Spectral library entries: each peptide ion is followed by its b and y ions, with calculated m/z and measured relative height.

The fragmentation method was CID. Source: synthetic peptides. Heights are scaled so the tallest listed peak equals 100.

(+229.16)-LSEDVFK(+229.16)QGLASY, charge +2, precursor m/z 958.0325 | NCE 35
343.254 (8) [b1]
430.286 (8) [b2]
559.329 (13) [b3]
621.358 (1) [y9^2+]
638.314 (1) [y6]
639.379 (31) [b7^2+]
674.356 (89) [b4]
703.408 (56) [b8^2+]
731.919 (87) [b9^2+]
773.424 (21) [b5]
788.461 (92) [b10^2+]
823.980 (100) [b11^2+]
867.496 (45) [b12^2+]
920.493 (15) [b6]
995.572 (21) [y7]
1142.641 (24) [y8]
1241.709 (56) [y9]
1277.751 (13) [b7]
1356.736 (14) [y10]
1405.809 (4) [b8]
1462.831 (2) [b9]
1485.779 (5) [y11]
1572.811 (19) [y12]
1575.915 (2) [b10]

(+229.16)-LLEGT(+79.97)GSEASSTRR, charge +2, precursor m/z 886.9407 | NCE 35
331.220 (2) [y2]
343.254 (21) [b1]
403.709 (1) [y7^2+]
432.268 (3) [y3]
447.225 (2) [y8^2+]
456.338 (22) [b2]
475.736 (3) [y9^2+]
519.300 (6) [y4]
566.243 (3) [y10^2+]
585.381 (100) [b3]
594.754 (3) [y11^2+]
606.332 (6) [y5]
642.402 (19) [b4]
659.275 (28) [y12^2+]
677.369 (30) [y6]
715.817 (13) [y13^2+]
799.885 (27) [b13^2+]
806.411 (55) [y7]
823.416 (85) [b5]
893.444 (1) [y8]
950.465 (70) [y9]
967.470 (2) [b7]
1096.512 (13) [b8]
1131.479 (5) [y10]
1167.550 (7) [b9]
1188.500 (50) [y11]
1317.543 (9) [y12]
1341.614 (1) [b11]
1430.627 (10) [y13]
1598.762 (16) [b13]

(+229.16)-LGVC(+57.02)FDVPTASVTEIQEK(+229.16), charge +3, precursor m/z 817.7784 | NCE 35
317.192 (1) [y3^2+]
343.254 (7) [b1]
373.734 (3) [y4^2+]
376.276 (59) [y1]
400.276 (6) [b2]
438.255 (2) [y5^2+]
488.779 (17) [y6^2+]
499.344 (13) [b3]
505.318 (58) [y2]
581.829 (3) [y8^2+]
617.348 (3) [y9^2+]
633.377 (79) [y3]
659.375 (7) [b4]
716.398 (42) [y11^2+]
746.461 (43) [y4]
765.932 (4) [y12^2+]
806.443 (20) [b5]
823.446 (4) [y13^2+]
875.504 (23) [y5]
896.980 (4) [y14^2+]
921.470 (6) [b6]
976.551 (57) [y6]
1020.539 (100) [b7]
1055.040 (5) [y17^2+]
1075.620 (10) [y7]
1117.591 (3) [b8]
1162.652 (7) [y8]
1218.639 (3) [b9]
1233.689 (2) [y9]
1289.676 (13) [b10]
1334.736 (3) [y10]
1376.708 (2) [b11]
1431.789 (4) [y11]
1475.777 (17) [b12]
1576.824 (2) [b13]
1705.867 (6) [b14]

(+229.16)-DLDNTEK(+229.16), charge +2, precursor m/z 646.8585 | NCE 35
345.197 (28) [b1]
376.276 (41) [y1]
418.222 (1) [y5^2+]
458.281 (12) [b2]
474.764 (5) [y6^2+]
505.318 (18) [y2]
573.308 (100) [b3]
606.366 (16) [y3]
687.351 (8) [b4]
720.409 (88) [y4]
788.399 (6) [b5]
835.436 (21) [y5]
917.441 (20) [b6]
948.520 (21) [y6]

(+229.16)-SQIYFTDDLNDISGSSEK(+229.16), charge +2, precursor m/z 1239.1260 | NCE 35
376.276 (17) [y1]
445.261 (27) [b2]
505.318 (9) [y2]
558.345 (39) [b3]
592.350 (15) [y3]
679.382 (6) [y4]
721.408 (47) [b4]
736.404 (26) [y5]
805.391 (9) [y13^2+]
823.436 (52) [y6]
868.477 (36) [b5]
936.520 (99) [y7]
969.524 (15) [b6]
1016.999 (3) [y16^2+]
1051.547 (18) [y8]
1084.551 (88) [b7]
1165.590 (24) [y9]
1199.578 (100) [b8]
1278.674 (79) [y10]
1312.662 (12) [b9]
1393.701 (76) [y11]
1426.705 (16) [b10]
1508.728 (19) [y12]
1541.732 (71) [b11]
1609.775 (25) [y13]
1654.816 (20) [b12]
1741.848 (11) [b13]
1756.844 (28) [y14]
1798.870 (3) [b14]
1885.902 (4) [b15]
1919.907 (28) [y15]
1972.934 (2) [b16]

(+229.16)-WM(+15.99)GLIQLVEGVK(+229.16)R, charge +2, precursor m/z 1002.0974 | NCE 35
458.793 (25) [y6^2+]
688.467 (100) [y4]
846.474 (25) [b5]
916.578 (50) [y6]
974.533 (25) [b6]
1315.728 (50) [b9]

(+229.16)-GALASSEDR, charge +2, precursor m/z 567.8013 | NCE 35
175.119 (30) [y1]
287.192 (3) [b1]
290.146 (63) [y2]
297.130 (3) [y5^2+]
332.648 (3) [y6^2+]
358.229 (14) [b2]
419.188 (5) [y3]
471.313 (20) [b3]
506.221 (10) [y4]
542.350 (31) [b4]
593.253 (6) [y5]
629.382 (15) [b5]
664.290 (12) [y6]
716.414 (13) [b6]
777.374 (11) [y7]
845.457 (100) [b7]
848.411 (3) [y8]
960.484 (90) [b8]

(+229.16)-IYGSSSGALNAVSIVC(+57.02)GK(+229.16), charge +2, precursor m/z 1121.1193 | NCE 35
343.254 (20) [b1]
376.276 (36) [y1]
433.297 (16) [y2]
506.318 (12) [b2]
563.339 (8) [b3]
588.834 (8) [y9^2+]
593.328 (44) [y3]
650.371 (20) [b4]
680.895 (24) [y11^2+]
692.396 (52) [y4]
709.405 (8) [y12^2+]
737.403 (16) [b5]
796.437 (12) [y14^2+]
805.480 (28) [y5]
824.435 (16) [b6]
839.953 (16) [y15^2+]
881.457 (24) [b7]
892.512 (100) [y6]
949.996 (20) [y17^2+]
952.494 (48) [b8]
991.581 (44) [y7]
1062.618 (44) [y8]
1065.578 (48) [b9]
1176.661 (48) [y9]
1179.621 (40) [b10]
1250.658 (36) [b11]
1289.745 (24) [y10]
1349.726 (56) [b12]
1360.782 (24) [y11]
1417.803 (20) [y12]
1436.758 (24) [b13]
1504.835 (16) [y13]
1549.842 (12) [b14]
1591.868 (20) [y14]
1648.911 (20) [b15]
1678.900 (8) [y15]
1735.921 (20) [y16]
1808.941 (8) [b16]
1865.963 (12) [b17]
1898.984 (32) [y17]

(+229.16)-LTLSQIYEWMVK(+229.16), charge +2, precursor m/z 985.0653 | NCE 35
343.254 (22) [b1]
376.276 (100) [y1]
444.302 (24) [b2]
475.344 (41) [y2]
542.789 (2) [y6^2+]
557.386 (24) [b3]
599.331 (4) [y7^2+]
606.385 (25) [y3]
644.418 (25) [b4]
706.876 (2) [y9^2+]
772.477 (67) [b5]
792.464 (67) [y4]
813.942 (6) [y11^2+]
885.561 (80) [b6]
921.507 (45) [y5]
1048.624 (22) [b7]
1084.570 (55) [y6]
1177.667 (63) [b8]
1197.654 (29) [y7]
1325.713 (24) [y8]
1363.746 (29) [b9]
1412.745 (41) [y9]
1494.786 (29) [b10]
1525.829 (22) [y10]
1593.855 (41) [b11]
1626.876 (27) [y11]

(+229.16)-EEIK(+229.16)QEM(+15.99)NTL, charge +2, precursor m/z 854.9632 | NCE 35
359.213 (10) [b1]
488.255 (29) [b2]
543.832 (19) [b5^2+]
554.797 (1) [y7^2+]
601.339 (17) [b3]
608.353 (57) [b6^2+]
623.271 (1) [y5]
681.871 (21) [b7^2+]
738.892 (55) [b8^2+]
751.329 (4) [y6]
789.416 (100) [b9^2+]
958.597 (18) [b4]
1086.656 (10) [b5]
1108.587 (17) [y7]
1215.698 (14) [b6]
1221.671 (12) [y8]
1350.714 (8) [y9]
1362.734 (2) [b7]

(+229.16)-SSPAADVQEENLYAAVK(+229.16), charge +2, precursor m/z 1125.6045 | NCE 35
317.202 (1) [b1]
376.276 (26) [y1]
404.234 (11) [b2]
475.344 (17) [y2]
501.287 (1) [b3]
546.381 (22) [y3]
572.324 (13) [b4]
617.418 (23) [y4]
643.361 (13) [b5]
758.388 (100) [b6]
780.482 (30) [y5]
839.946 (2) [y13^2+]
857.457 (24) [b7]
875.465 (1) [y14^2+]
893.566 (12) [y6]
923.991 (2) [y15^2+]
967.507 (3) [y16^2+]
985.515 (24) [b8]
1007.609 (24) [y7]
1114.558 (4) [b9]
1136.651 (15) [y8]
1243.600 (17) [b10]
1265.694 (19) [y9]
1357.643 (16) [b11]
1393.752 (20) [y10]
1470.727 (21) [b12]
1492.821 (55) [y11]
1607.848 (13) [y12]
1633.791 (17) [b13]
1678.885 (7) [y13]
1704.828 (17) [b14]
1749.922 (2) [y14]
1775.865 (14) [b15]
1846.975 (16) [y15]
1874.933 (18) [b16]
1934.007 (5) [y16]

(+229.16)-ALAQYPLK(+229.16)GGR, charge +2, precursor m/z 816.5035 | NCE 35
289.162 (10) [y3]
301.207 (32) [b1]
414.291 (48) [b2]
485.328 (71) [b3]
510.314 (3) [y7^2+]
574.343 (10) [y8^2+]
609.861 (26) [y9^2+]
613.387 (71) [b4]
646.420 (13) [y4]
666.404 (32) [y10^2+]
672.426 (35) [b8^2+]
729.448 (39) [b10^2+]
759.504 (16) [y5]
776.450 (100) [b5]
856.557 (97) [y6]
986.587 (6) [b7]
1019.620 (74) [y7]
1147.678 (52) [y8]
1218.716 (84) [y9]
1331.800 (65) [y10]
1343.845 (26) [b8]
1457.888 (23) [b10]

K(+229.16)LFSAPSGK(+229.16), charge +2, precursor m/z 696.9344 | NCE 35
344.713 (3) [y5^2+]
376.276 (24) [y1]
388.747 (1) [b5^2+]
433.297 (9) [y2]
437.273 (2) [b6^2+]
461.763 (2) [y7^2+]
471.349 (15) [b2]
480.789 (2) [b7^2+]
509.300 (23) [b8^2+]
518.305 (3) [y8^2+]
520.329 (4) [y3]
617.382 (71) [y4]
618.418 (49) [b3]
688.419 (100) [y5]
705.450 (7) [b4]
775.451 (22) [y6]
776.487 (35) [b5]
873.540 (2) [b6]
922.520 (23) [y7]
960.572 (5) [b7]
1017.593 (9) [b8]
1035.604 (7) [y8]